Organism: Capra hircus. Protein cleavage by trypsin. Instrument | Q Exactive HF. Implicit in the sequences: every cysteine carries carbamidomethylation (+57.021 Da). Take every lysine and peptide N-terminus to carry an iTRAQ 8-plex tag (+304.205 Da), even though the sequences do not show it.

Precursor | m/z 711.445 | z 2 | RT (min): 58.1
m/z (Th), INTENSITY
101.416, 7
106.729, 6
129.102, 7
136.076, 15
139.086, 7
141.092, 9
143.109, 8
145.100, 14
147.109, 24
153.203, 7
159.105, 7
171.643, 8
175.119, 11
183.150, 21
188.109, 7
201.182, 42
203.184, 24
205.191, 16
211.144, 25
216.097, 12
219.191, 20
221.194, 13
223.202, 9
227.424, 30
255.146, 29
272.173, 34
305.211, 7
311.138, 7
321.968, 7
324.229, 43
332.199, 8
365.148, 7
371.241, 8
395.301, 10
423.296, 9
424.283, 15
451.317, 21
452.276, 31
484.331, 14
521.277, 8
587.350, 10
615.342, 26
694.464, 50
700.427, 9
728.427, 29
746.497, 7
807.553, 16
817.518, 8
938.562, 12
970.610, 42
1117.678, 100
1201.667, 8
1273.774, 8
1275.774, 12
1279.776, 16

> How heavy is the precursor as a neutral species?
The expression (m/z − 1.00728) × 2 evaluates to 1420.875 Da.

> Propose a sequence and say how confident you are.
#1 FYLPILVPR	99%

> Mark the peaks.
136.076 = Imm-Y, 175.119 = y1, 255.146 = y2-17, 272.173 = y2, 305.211 = tag ion, 324.229 = int(LPI), 371.241 = y3, 423.296 = int(PILV), 424.283 = a1, 452.276 = b1, 484.331 = y4, 587.350 = a2, 615.342 = b2, 694.464 = y6, 700.427 = a3, 728.427 = b3, 807.553 = y7, 938.562 = b5, 970.610 = y8

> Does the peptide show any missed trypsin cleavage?
Zero missed sites.

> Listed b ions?
b1, b2, b3 and b5.

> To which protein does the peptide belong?
Glycosyltransferase 8 domain-containing protein 1 (A0A8C2Y4S4), residues 264 to 272; number of other genes with the same peptide: 1.